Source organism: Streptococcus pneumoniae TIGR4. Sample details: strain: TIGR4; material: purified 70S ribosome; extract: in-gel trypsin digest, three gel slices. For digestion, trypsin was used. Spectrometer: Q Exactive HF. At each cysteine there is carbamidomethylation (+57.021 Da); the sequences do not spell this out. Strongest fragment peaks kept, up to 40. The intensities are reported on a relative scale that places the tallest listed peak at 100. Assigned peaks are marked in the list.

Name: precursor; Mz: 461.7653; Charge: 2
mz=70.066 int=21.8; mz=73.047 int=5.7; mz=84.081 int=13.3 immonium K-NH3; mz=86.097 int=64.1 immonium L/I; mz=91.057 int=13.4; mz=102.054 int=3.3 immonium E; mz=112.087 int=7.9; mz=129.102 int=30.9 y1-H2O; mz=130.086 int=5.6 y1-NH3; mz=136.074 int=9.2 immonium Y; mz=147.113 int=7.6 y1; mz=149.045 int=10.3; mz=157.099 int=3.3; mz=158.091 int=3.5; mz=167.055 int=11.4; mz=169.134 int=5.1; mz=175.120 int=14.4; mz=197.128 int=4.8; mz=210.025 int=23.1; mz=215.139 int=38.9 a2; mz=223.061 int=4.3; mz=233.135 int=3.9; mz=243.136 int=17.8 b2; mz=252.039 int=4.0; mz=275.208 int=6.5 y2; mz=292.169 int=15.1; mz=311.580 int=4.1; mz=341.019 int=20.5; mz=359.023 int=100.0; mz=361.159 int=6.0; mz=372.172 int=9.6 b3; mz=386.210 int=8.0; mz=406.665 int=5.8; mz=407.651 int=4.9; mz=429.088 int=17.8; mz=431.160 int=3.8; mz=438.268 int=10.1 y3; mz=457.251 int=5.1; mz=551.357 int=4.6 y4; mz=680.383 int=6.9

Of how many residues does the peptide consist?
Its length is 7 residues.

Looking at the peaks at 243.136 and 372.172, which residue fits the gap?
The peaks are 129.036 apart, matching glutamate (E) with residue mass 129.043.

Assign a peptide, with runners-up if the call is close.
LEEIYKK
Certainty: 98%
Also possible: nothing close

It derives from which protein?
Regulator of chromosome segregation (rocS, Q8DQ15), residues 51 to 57.

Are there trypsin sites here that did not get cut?
1, after K6.